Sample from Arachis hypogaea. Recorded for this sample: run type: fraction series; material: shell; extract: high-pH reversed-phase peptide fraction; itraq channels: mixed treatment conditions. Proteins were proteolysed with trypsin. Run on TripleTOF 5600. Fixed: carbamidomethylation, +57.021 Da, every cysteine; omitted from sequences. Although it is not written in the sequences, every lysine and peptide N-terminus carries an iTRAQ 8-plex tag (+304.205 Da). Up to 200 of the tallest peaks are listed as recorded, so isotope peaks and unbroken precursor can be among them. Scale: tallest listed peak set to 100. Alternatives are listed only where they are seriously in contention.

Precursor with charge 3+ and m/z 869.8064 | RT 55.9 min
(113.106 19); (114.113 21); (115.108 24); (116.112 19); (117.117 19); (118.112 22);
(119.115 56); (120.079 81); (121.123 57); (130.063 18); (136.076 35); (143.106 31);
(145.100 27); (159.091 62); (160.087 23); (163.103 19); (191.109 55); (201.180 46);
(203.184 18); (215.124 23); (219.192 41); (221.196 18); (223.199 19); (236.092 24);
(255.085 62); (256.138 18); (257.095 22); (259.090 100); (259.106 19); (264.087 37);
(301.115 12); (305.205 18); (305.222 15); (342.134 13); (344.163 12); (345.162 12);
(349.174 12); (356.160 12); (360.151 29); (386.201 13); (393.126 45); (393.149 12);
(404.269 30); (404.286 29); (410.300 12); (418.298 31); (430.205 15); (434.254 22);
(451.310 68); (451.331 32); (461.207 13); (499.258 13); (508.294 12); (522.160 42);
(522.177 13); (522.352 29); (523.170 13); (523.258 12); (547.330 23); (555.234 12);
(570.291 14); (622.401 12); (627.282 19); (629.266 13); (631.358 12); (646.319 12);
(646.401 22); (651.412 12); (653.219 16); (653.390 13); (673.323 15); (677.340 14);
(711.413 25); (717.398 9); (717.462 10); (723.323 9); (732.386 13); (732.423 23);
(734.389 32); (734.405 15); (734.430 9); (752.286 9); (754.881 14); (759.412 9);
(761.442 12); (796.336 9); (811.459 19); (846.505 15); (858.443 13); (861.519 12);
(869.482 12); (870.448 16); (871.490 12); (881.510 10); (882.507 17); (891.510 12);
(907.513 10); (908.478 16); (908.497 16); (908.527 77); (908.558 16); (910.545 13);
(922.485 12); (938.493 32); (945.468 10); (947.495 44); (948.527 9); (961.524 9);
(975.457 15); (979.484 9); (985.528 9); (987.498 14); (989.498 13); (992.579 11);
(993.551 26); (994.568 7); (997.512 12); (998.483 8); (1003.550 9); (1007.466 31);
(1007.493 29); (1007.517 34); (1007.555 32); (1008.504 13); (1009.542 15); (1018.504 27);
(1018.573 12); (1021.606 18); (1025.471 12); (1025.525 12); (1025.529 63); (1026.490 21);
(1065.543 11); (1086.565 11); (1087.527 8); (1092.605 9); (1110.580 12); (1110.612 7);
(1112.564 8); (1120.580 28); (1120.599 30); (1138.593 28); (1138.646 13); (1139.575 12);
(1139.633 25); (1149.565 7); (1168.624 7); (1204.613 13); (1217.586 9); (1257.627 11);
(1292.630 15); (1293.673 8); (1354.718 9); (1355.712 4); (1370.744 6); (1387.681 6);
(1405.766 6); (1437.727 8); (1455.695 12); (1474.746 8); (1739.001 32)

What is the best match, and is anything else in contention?
VNTDFGSIFSTLLPGTMAK (prob. 0.99)

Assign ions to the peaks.
y1: 451.31
y2: 522.35
y3: 653.39
y5: 811.46
y6: 908.53
y7: 1021.61
b1: 404.29
b4: 734.41
b6: 938.49
b7: 1025.53
b8: 1138.59
y6-NH3: 891.51
b7-H2O: 1007.52
b8-H2O: 1120.60
b10-H2O: 1354.72
a8: 1110.61
tag reporter: 113.11
tag reporter: 114.11
tag reporter: 115.11
tag reporter: 116.11
tag reporter: 117.12
tag reporter: 118.11
tag reporter: 119.12
tag reporter: 121.12
b10-H2O 13C: 1355.71

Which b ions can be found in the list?
b1, b4, b6, b7 and b8.

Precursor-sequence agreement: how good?
That is an error of -10.2 ppm, since the calculated m/z is 869.8153.

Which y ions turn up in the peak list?
y1, y2, y3, y5, y6 and y7.

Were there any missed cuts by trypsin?
Zero missed sites.